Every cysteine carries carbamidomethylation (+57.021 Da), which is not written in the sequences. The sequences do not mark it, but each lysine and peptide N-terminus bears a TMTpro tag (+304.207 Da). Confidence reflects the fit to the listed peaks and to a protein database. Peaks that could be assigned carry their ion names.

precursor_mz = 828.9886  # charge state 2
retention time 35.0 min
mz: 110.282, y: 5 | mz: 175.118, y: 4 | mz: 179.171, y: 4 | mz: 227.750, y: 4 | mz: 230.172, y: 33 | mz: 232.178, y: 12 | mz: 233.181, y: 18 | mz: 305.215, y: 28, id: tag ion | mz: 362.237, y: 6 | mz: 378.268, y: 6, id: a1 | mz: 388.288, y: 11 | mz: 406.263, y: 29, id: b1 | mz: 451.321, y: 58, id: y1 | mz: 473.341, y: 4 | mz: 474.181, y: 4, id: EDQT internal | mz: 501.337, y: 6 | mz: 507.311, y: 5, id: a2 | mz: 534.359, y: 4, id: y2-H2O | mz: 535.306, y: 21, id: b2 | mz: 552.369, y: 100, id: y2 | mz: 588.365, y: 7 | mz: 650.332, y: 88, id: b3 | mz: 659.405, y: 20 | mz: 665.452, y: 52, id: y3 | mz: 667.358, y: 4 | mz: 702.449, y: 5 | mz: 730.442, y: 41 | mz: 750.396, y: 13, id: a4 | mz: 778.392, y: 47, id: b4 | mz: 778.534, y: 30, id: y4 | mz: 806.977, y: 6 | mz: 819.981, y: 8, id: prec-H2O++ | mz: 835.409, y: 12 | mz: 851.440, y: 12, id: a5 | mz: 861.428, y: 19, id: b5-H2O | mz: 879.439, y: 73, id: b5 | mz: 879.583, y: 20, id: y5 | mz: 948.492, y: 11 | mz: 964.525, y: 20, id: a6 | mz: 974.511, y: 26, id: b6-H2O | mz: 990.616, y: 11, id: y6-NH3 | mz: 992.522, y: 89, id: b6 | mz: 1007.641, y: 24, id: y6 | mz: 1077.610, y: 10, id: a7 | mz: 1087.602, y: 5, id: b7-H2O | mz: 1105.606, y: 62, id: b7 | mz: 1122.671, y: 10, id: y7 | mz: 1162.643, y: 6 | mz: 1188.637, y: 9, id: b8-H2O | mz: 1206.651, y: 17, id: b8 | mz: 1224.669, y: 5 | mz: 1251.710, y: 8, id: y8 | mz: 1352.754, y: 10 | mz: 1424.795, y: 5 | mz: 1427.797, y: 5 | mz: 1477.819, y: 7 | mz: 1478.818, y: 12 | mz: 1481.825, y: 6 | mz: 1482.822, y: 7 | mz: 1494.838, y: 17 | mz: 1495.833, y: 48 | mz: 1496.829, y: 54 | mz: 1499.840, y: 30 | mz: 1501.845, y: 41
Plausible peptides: {"TEDQTLITK": "firm"}
Calculated mass: 1655.9591 Da; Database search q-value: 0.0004; Protein's organism: Homo sapiens; Order taken from the database: none

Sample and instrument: Sample species: Homo sapiens. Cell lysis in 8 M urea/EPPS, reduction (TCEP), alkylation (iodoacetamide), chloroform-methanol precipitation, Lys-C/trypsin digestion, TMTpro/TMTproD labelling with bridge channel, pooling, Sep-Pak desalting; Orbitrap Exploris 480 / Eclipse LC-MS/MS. Experimental condition: material: cells. The proteins underwent trypsin digestion. The fragments were produced by HCD.